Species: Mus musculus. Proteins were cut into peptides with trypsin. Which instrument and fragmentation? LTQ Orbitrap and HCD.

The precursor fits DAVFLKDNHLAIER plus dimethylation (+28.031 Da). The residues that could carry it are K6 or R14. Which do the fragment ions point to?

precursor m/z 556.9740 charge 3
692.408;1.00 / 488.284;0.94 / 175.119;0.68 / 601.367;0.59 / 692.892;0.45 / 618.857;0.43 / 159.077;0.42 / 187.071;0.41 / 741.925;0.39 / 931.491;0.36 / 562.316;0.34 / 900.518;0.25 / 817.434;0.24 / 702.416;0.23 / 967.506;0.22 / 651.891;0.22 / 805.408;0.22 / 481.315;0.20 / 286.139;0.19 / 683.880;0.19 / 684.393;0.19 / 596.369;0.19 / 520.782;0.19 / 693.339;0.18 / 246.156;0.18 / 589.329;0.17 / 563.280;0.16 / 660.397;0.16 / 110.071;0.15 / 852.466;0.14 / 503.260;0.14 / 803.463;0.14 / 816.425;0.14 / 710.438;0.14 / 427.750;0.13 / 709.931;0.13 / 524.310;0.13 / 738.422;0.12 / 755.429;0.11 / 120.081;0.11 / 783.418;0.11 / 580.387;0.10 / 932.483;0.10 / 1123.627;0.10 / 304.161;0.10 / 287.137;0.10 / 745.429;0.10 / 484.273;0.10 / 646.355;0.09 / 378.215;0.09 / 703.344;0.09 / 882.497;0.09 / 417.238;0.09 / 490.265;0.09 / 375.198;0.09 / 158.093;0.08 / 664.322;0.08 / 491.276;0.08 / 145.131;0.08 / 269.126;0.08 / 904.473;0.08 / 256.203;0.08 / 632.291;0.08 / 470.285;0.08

The modified site is K6, giving DAVFLK[Dimethyl]DNHLAIER. Ion evidence (y1 at 175.119, y4 at 488.284 and y5 at 601.367) fits K6, not R14.

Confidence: highly likely, 90%
Matched peaks:
| m/z | ion |
|---|---|
| 110.071 | immonium H |
| 120.081 | immonium F |
| 158.093 | y1-NH3 |
| 159.077 | a2 |
| 175.119 | y1 |
| 187.071 | b2 |
| 286.139 | b3 |
| 287.137 | y2-NH3 |
| 304.161 | y2 |
| 488.284 | y4 |
| 562.316 | y9 2+ |
| 601.367 | y5 |
| 618.857 | y10 2+ |
| 683.880 | y11-NH3 2+ |
| 702.416 | b6 |
| 738.422 | y6 |
| 741.925 | y12 2+ |
| 852.466 | y7 |
| 931.491 | b8 |
| 967.506 | y8 |
| 1123.627 | y9 |